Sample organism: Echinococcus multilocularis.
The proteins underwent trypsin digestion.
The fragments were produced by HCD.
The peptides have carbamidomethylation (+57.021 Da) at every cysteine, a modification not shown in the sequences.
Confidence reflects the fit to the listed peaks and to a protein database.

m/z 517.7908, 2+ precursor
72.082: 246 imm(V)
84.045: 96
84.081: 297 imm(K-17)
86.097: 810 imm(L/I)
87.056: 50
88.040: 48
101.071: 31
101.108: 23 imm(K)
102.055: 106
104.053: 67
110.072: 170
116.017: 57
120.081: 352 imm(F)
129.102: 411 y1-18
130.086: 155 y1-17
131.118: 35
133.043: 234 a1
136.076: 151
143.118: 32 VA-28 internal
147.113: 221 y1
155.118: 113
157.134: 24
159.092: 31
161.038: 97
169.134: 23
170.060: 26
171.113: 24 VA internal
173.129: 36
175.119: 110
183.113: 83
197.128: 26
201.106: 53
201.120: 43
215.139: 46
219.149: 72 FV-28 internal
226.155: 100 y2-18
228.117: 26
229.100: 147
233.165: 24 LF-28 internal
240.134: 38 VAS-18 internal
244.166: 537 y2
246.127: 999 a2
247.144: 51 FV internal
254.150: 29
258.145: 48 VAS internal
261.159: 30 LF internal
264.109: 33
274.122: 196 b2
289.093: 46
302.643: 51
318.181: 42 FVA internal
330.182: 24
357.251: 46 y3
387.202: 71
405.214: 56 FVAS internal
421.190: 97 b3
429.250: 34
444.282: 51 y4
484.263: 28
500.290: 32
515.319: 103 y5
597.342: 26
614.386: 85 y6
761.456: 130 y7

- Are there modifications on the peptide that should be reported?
  Negative.

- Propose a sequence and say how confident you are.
  CLFVASLPK 0.99

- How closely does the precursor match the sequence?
  We calculate m/z 517.7888, so the error is +3.9 ppm.

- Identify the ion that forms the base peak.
  The m/z 246.127 peak is a2, meaning the first 2 residues (CL), charge 1+, minus CO.